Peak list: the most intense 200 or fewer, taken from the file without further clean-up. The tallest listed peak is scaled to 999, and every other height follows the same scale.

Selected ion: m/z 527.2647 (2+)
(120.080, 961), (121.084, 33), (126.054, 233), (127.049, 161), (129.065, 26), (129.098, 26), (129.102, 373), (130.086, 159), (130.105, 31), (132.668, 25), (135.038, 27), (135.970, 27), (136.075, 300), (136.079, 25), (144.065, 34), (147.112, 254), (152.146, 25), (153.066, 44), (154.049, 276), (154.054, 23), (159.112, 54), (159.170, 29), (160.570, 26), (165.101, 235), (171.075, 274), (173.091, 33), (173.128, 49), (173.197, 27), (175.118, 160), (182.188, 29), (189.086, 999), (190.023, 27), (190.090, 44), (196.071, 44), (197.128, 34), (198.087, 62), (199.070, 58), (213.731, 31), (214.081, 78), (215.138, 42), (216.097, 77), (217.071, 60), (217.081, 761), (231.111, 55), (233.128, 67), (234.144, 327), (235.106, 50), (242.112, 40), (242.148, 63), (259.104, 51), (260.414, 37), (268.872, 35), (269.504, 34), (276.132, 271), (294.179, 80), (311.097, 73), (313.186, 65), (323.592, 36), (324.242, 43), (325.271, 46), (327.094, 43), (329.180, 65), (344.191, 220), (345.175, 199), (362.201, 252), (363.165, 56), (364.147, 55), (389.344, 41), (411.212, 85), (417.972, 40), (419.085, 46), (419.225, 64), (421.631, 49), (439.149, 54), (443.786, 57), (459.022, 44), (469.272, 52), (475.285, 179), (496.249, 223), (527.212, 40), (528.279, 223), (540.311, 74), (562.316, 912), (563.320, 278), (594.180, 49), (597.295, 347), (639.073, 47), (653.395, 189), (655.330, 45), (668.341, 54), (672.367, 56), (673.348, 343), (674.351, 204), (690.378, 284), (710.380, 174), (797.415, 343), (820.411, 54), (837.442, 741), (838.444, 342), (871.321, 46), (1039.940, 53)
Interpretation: SEFQSLQSK (confident, 99%)
Modifications: none
Chemical formula: C45H72N12O17
Monoisotopic mass: 1052.5138 Da
Error: +1.0 ppm
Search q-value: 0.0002
Protein's organism: Saccharomyces cerevisiae
Observed mass: 1052.515 Da
Order taken from the database: S1-E2
What each peak is: 120.080 [imm. F]; 121.084 [imm. F isotope]; 129.102 [y1-H2O+]; 130.086 [y1-NH3+]; 130.105 [y1-H2O+ isotope]; 147.112 [y1+]; 189.086 [a2+]; 190.090 [a2+ isotope]; 198.087 [internal QS-H2O]; 199.070 [b2-H2O+]; 216.097 [internal QS]; 217.081 [b2+]; 234.144 [y2+]; 242.148 [internal LQ]; 276.132 [internal FQ]; 329.180 [internal QSL]; 344.191 [y3-H2O+]; 345.175 [y3-NH3+]; 362.201 [y3+]; 363.165 [internal FQS]; 364.147 [b3+]; 419.225 [y7++]; 475.285 [y4+]; 562.316 [y5+]; 563.320 [y5+ isotope]; 672.367 [y6-H2O+]; 673.348 [y6-NH3+]; 674.351 [y6-NH3+ isotope]; 690.378 [y6+]; 820.411 [y7-NH3+]; 837.442 [y7+]; 838.444 [y7+ isotope]

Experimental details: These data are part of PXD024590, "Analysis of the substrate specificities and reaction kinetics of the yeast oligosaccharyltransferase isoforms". Source organism: Saccharomyces cerevisiae. Sample details: strain: BY4742 derivative; material: purified oligosaccharyltransferase complex; genotype: OST3 complex only (ost6 deletion, OST3 overexpression, OST4-1D4 tag); extract: tryptic peptides, EndoH deglycosylated. The sample was digested using trypsin. Fragment spectra were generated by HCD and measured on Q Exactive.